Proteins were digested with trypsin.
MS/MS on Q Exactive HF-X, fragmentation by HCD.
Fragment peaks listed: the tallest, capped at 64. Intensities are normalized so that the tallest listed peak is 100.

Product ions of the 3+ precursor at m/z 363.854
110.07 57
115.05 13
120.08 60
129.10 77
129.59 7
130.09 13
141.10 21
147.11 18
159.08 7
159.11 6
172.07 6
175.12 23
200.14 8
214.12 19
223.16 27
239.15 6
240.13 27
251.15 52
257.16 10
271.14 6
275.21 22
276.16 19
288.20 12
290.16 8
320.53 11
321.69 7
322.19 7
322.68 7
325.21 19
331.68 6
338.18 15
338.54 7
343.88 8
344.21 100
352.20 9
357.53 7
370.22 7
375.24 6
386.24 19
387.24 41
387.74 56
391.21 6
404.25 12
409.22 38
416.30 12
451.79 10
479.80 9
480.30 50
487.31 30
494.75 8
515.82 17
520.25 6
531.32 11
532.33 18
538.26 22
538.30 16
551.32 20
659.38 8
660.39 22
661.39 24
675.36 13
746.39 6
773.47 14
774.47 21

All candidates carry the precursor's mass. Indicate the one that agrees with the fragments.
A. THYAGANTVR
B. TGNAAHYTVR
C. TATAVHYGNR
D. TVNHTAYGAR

Candidate B. Totals of matched b and y ions: 3 for A, 9 for B, 2 for C and 2 for D.

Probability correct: 0.99
Fragment matches: 110.07 Imm-H, 409.22 y_7^2+, 175.12 y_1, 538.30 y_4, 338.18 y_5^2+, 675.36 y_5, 257.16 y_2-NH3, 494.75 y_9^2+, 159.08 b_2, 375.24 y_3, 746.39 y_6
Probably co-isolated: HLTGEFEKK (3+, m/z 363.53): 147.11 y_1, 251.15 b_2, 275.21 y_2, 352.20 b_3, 404.25 y_3, 538.26 b_5, 551.32 y_4